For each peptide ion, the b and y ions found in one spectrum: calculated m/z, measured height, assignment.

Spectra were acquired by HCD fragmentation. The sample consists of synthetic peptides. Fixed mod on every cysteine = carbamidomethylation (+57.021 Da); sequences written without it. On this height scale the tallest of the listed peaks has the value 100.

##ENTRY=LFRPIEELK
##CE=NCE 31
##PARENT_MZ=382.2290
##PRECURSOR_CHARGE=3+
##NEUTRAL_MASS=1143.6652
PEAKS
147.113 / 64 (y1)
209.134 / 2 (b3²⁺)
257.660 / 1 (b4²⁺)
260.197 / 42 (y2)
261.160 / 4 (b2)
314.202 / 1 (b5²⁺)
364.713 / 2 (y6²⁺)
378.724 / 1 (b6²⁺)
389.239 / 4 (y3)
417.261 / 4 (b3)
442.764 / 20 (y7²⁺)
499.787 / 1 (b8²⁺)
514.314 / 2 (b4)
516.298 / 100 (y8²⁺)
518.282 / 4 (y4)
627.398 / 2 (b5)
631.366 / 1 (y5)
728.419 / 7 (y6)
756.440 / 3 (b6)
885.483 / 16 (b7)
//

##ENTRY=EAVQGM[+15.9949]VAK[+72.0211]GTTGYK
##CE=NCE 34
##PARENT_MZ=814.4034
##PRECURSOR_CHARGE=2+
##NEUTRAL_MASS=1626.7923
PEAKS
147.113 / 100 (y1)
201.087 / 12 (b2)
300.155 / 35 (b3)
367.198 / 20 (y3)
428.214 / 30 (b4)
468.245 / 15 (y4)
485.235 / 15 (b5)
632.271 / 26 (b6)
1002.492 / 61 (b9)
1318.631 / 16 (b13)
//

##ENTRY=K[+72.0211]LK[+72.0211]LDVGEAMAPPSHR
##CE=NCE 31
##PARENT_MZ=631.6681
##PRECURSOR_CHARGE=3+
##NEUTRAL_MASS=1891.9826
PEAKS
175.119 / 42 (y1)
248.635 / 2 (y4²⁺)
297.161 / 52 (y5²⁺)
314.207 / 8 (b2)
332.680 / 5 (y6²⁺)
371.721 / 2 (b5²⁺)
398.200 / 1 (y7²⁺)
399.210 / 6 (y3)
421.255 / 2 (b6²⁺)
449.766 / 5 (b7²⁺)
496.263 / 20 (y4)
514.287 / 12 (b8²⁺)
514.324 / 16 (b3)
549.806 / 9 (b9²⁺)
576.285 / 6 (y11²⁺)
593.315 / 100 (y5)
627.408 / 5 (b4)
664.353 / 44 (y6)
690.340 / 1 (y13²⁺)
742.435 / 9 (b5)
790.398 / 6 (y14²⁺)
791.413 / 3 (b14²⁺)
795.393 / 12 (y7)
841.503 / 11 (b6)
866.430 / 10 (y8)
898.524 / 14 (b7)
995.473 / 4 (y9)
1027.567 / 8 (b8)
1052.494 / 3 (y10)
1098.604 / 10 (b9)
1151.563 / 1 (y11)
1229.645 / 1 (b10)
1266.590 / 2 (y12)
1379.674 / 2 (y13)
//

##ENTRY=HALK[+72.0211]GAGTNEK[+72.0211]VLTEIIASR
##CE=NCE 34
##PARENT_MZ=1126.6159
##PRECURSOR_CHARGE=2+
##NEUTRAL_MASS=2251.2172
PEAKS
175.119 / 35 (y1)
209.103 / 100 (b2)
262.151 / 4 (y2)
322.187 / 30 (b3)
333.188 / 11 (y3)
446.272 / 10 (y4)
522.303 / 16 (b4)
559.356 / 16 (y5)
579.325 / 8 (b5)
650.362 / 8 (b6)
688.399 / 6 (y6)
773.428 / 2 (y13²⁺)
789.446 / 11 (y7)
808.431 / 2 (b8)
902.531 / 18 (y8)
1001.599 / 10 (y9)
1051.517 / 4 (b10)
1201.715 / 10 (y10)
1251.633 / 4 (b11)
1330.758 / 5 (y11)
1444.801 / 6 (y12)
1545.848 / 3 (y13)
1602.870 / 14 (y14)
1673.907 / 4 (y15)
1730.928 / 15 (y16)
1931.044 / 3 (y17)
//

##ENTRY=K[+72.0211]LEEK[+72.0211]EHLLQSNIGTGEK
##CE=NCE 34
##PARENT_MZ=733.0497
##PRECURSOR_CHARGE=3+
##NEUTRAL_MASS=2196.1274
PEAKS
147.113 / 64 (y1)
276.155 / 9 (y2)
314.207 / 48 (b2)
333.177 / 26 (y3)
434.225 / 14 (y4)
443.250 / 26 (b3)
491.246 / 59 (y5)
519.759 / 24 (b7²⁺)
576.301 / 10 (b8²⁺)
604.330 / 25 (y6)
648.849 / 19 (y12²⁺)
718.373 / 17 (y7)
805.405 / 60 (y8)
813.428 / 26 (y14²⁺)
877.950 / 35 (y15²⁺)
933.464 / 100 (y9)
942.471 / 88 (y16²⁺)
999.013 / 37 (y17²⁺)
1046.548 / 70 (y10)
1151.594 / 11 (b8)
1159.632 / 32 (y11)
1296.691 / 24 (y12)
1425.733 / 9 (y13)
//

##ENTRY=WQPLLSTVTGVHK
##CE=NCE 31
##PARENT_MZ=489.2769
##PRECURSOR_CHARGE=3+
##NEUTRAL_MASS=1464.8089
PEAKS
147.113 / 85 (y1)
271.158 / 31 (y5²⁺)
284.172 / 78 (y2)
315.145 / 72 (b2)
320.692 / 15 (y6²⁺)
383.240 / 18 (y3)
414.732 / 16 (y8²⁺)
440.262 / 35 (y4)
525.282 / 13 (b4)
541.309 / 100 (y5)
576.343 / 50 (y11²⁺)
638.366 / 9 (b5)
640.372 / 40 (y12²⁺)
640.378 / 40 (y6)
741.425 / 38 (y7)
826.446 / 1 (b7)
828.457 / 47 (y8)
925.514 / 2 (b8)
941.541 / 71 (y9)
1054.625 / 8 (y10)
//

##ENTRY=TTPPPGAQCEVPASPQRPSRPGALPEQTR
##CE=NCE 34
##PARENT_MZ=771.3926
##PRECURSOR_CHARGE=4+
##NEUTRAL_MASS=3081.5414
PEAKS
175.119 / 61 (y1)
203.103 / 6 (b2)
649.017 / 6 (y18³⁺)
682.040 / 10 (y19³⁺)
778.397 / 14 (y21³⁺)
844.763 / 8 (y23³⁺)
863.770 / 10 (y24³⁺)
896.121 / 100 (y25³⁺)
928.472 / 58 (y26³⁺)
960.823 / 19 (y27³⁺)
//

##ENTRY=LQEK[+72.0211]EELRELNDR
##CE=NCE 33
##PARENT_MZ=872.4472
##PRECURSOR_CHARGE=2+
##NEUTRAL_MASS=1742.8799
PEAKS
175.119 / 100 (y1)
242.150 / 28 (b2)
290.146 / 7 (y2)
371.193 / 11 (b3)
404.189 / 8 (y3)
458.254 / 18 (y7²⁺)
517.273 / 22 (y4)
522.775 / 13 (y8²⁺)
549.793 / 2 (b8²⁺)
571.309 / 7 (b4)
646.315 / 22 (y5)
687.355 / 43 (y10²⁺)
700.351 / 3 (b5)
751.876 / 12 (y11²⁺)
785.391 / 12 (b12²⁺)
815.905 / 7 (y12²⁺)
829.394 / 5 (b6)
915.501 / 5 (y7)
942.478 / 4 (b7)
1098.579 / 10 (b8)
1227.622 / 14 (b9)
1340.706 / 8 (b10)
1454.749 / 5 (b11)
1569.776 / 76 (b12)
//

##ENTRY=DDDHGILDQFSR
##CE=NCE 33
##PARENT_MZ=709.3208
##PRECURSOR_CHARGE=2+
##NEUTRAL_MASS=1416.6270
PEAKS
175.119 / 30 (y1)
231.061 / 6 (b2)
262.151 / 6 (y2)
409.219 / 6 (y3)
483.147 / 20 (b4)
536.780 / 26 (y9²⁺)
537.278 / 59 (y4)
540.168 / 36 (b5)
594.294 / 10 (y10²⁺)
651.807 / 5 (y11²⁺)
652.305 / 26 (y5)
653.253 / 17 (b6)
765.389 / 51 (y6)
766.337 / 5 (b7)
878.473 / 28 (y7)
881.364 / 7 (b8)
935.495 / 100 (y8)
1009.422 / 2 (b9)
1072.553 / 5 (y9)
1156.491 / 2 (b10)
//

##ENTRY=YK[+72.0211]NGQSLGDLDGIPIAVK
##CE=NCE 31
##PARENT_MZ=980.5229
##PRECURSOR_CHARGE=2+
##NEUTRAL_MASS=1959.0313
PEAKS
147.113 / 37 (y1)
246.181 / 12 (y2)
317.218 / 34 (y3)
364.187 / 59 (b2)
430.302 / 1 (y4)
478.230 / 22 (b3)
527.355 / 100 (y5)
549.314 / 2 (y11²⁺)
640.439 / 3 (y6)
663.310 / 6 (b5)
697.461 / 15 (y7)
713.401 / 6 (y14²⁺)
717.349 / 17 (b13²⁺)
750.342 / 5 (b6)
812.488 / 18 (y8)
822.417 / 7 (b15²⁺)
920.447 / 8 (b8)
925.572 / 9 (y9)
1040.599 / 4 (y10)
1097.620 / 10 (y11)
1210.704 / 2 (y12)
1263.585 / 4 (b11)
1297.736 / 12 (y13)
1482.816 / 9 (y15)
1596.859 / 18 (y16)
1714.865 / 1 (b16)
1813.933 / 4 (b17)
//

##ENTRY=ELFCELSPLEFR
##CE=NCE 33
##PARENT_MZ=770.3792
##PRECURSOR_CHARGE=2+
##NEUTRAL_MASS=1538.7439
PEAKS
175.119 / 100 (y1)
243.134 / 40 (b2)
322.187 / 42 (y2)
661.367 / 74 (y5)
679.276 / 11 (b5)
748.399 / 80 (y6)
861.483 / 63 (y7)
990.525 / 66 (y8)
1150.556 / 84 (y9)
1297.625 / 44 (y10)
//

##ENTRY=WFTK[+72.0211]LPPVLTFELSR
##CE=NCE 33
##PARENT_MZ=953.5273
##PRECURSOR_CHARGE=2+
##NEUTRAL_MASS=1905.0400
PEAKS
175.119 / 7 (y1)
334.155 / 7 (b2)
375.235 / 3 (y3)
435.203 / 3 (b3)
579.830 / 14 (y10²⁺)
635.319 / 3 (b4)
748.403 / 3 (b5)
752.394 / 2 (y6)
1061.599 / 9 (y9)
1158.652 / 100 (y10)
1271.736 / 9 (y11)
1471.852 / 4 (y12)
1572.900 / 7 (y13)
//